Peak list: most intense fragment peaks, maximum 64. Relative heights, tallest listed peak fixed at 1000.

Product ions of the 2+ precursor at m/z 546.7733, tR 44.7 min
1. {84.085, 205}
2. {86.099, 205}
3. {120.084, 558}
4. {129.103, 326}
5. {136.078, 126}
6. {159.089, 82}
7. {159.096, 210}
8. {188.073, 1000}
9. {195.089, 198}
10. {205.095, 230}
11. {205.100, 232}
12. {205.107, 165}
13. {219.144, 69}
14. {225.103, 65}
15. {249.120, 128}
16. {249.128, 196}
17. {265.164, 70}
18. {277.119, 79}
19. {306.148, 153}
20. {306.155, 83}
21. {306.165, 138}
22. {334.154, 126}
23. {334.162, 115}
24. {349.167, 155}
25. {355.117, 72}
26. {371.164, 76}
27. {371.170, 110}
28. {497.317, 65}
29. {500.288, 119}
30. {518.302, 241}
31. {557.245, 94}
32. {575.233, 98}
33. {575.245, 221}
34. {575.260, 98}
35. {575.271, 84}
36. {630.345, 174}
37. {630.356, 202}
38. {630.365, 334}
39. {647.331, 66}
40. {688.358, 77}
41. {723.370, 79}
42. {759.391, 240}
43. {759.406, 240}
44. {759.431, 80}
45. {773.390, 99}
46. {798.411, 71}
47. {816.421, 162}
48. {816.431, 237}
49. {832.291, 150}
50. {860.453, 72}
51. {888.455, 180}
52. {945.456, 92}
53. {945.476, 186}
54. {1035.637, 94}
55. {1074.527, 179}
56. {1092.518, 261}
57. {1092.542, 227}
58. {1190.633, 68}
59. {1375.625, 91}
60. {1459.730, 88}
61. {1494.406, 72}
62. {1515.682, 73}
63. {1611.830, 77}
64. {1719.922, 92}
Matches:
* FEKLPDGTW: 99%
Molecular formula: C52H73N11O15; Theoretical neutral mass: 1091.5288 Da; Explained intensity: 29%; Bonds covered: 5 of 8; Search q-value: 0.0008; Protein: Dual specificity tyrosine-phosphorylation-regulated kinase 1A (DYRK1A, Q13627); Order taken from the database: K3-L4, P5-G7
Peak assignments:
1. {84.085, 205} [n/a]
2. {86.099, 205} [imm. L/I]
3. {120.084, 558} [imm. F]
4. {129.103, 326} [n/a]
5. {136.078, 126} [n/a]
6. {159.089, 82} [imm. W]
7. {159.096, 210} [n/a]
8. {188.073, 1000} [n/a]
9. {195.089, 198} [n/a]
10. {205.095, 230} [y1]
11. {205.100, 232} [n/a]
12. {205.107, 165} [n/a]
13. {219.144, 69} [n/a]
14. {225.103, 65} [n/a]
15. {249.120, 128} [a2]
16. {249.128, 196} [n/a]
17. {265.164, 70} [n/a]
18. {277.119, 79} [b2]
19. {306.148, 153} [y2]
20. {306.155, 83} [n/a]
21. {306.165, 138} [n/a]
22. {334.154, 126} [n/a]
23. {334.162, 115} [n/a]
24. {349.167, 155} [n/a]
25. {355.117, 72} [n/a]
26. {371.164, 76} [n/a]
27. {371.170, 110} [n/a]
28. {497.317, 65} [n/a]
29. {500.288, 119} [b4-H2O]
30. {518.302, 241} [b4]
31. {557.245, 94} [y5-H2O]
32. {575.233, 98} [n/a]
33. {575.245, 221} [y5]
34. {575.260, 98} [n/a]
35. {575.271, 84} [n/a]
36. {630.345, 174} [n/a]
37. {630.356, 202} [n/a]
38. {630.365, 334} [n/a]
39. {647.331, 66} [n/a]
40. {688.358, 77} [n/a]
41. {723.370, 79} [n/a]
42. {759.391, 240} [n/a]
43. {759.406, 240} [n/a]
44. {759.431, 80} [n/a]
45. {773.390, 99} [n/a]
46. {798.411, 71} [y7-H2O]
47. {816.421, 162} [y7]
48. {816.431, 237} [n/a]
49. {832.291, 150} [n/a]
50. {860.453, 72} [a8]
51. {888.455, 180} [b8]
52. {945.456, 92} [n/a]
53. {945.476, 186} [y8]
54. {1035.637, 94} [n/a]
55. {1074.527, 179} [n/a]
56. {1092.518, 261} [n/a]
57. {1092.542, 227} [parent]
58. {1190.633, 68} [n/a]
59. {1375.625, 91} [n/a]
60. {1459.730, 88} [n/a]
61. {1494.406, 72} [n/a]
62. {1515.682, 73} [n/a]
63. {1611.830, 77} [n/a]
64. {1719.922, 92} [n/a]

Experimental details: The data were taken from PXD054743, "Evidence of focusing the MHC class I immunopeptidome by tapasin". Sample species: Homo sapiens. Experimental condition: strain: LCL 721.220; material: B-lymphoblast cell line; genotype: HLA-B*44:02 with tapasin; extract: MHC class I immunoaffinity purified peptides, acid eluted; fraction: 8. Prep note: protease digestion skipped. Acquisition instrument: TripleTOF 5600.